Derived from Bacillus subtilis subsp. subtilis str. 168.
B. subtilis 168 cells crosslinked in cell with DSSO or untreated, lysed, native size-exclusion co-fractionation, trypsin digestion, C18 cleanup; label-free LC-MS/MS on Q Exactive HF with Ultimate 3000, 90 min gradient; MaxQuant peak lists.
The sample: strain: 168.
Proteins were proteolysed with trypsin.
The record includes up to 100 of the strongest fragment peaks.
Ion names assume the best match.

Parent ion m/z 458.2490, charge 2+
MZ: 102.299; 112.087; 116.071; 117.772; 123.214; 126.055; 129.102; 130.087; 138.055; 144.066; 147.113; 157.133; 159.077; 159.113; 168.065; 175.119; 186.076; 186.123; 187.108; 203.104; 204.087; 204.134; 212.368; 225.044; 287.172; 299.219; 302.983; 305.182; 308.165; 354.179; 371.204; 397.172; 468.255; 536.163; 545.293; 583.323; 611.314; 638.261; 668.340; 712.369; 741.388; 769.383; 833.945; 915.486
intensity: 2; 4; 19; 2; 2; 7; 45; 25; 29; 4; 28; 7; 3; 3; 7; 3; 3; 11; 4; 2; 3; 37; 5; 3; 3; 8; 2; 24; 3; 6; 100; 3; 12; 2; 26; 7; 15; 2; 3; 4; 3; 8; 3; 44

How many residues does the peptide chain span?
A total of 8 residues.

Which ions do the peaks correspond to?
| m/z | ion |
|---|---|
| 147.11 | y1+ |
| 204.13 | y2+ |
| 305.18 | y3+ |
| 545.29 | y5+ |
| 371.20 | b3+ |
| 468.26 | b4+ |
| 611.31 | b5+ |
| 712.37 | b6+ |
| 769.38 | b7+ |
| 129.10 | y1-H2O+ |
| 130.09 | y1-NH3+ |
| 186.12 | y2-H2O+ |
| 187.11 | y2-NH3+ |
| 287.17 | y3-H2O+ |
| 354.18 | b3-NH3+ |
| 583.32 | a5+ |
| 741.39 | a7+ |
| 915.49 | prec+ |
| 159.08 | internal TG |
| 112.09 | imm(R-NH3) |

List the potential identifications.
RVDPE[Methyl]TGK
P(correct): 90%

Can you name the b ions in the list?
b3, b4, b5, b6 and b7.

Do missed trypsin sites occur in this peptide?
Cleavage was missed after R1, for a total of 1.

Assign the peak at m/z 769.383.
You are looking at b7+ at m/z 769.383, which corresponds to the first 7 residues (RVDPETG), charge 1+.

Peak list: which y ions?
y1, y2, y3 and y5.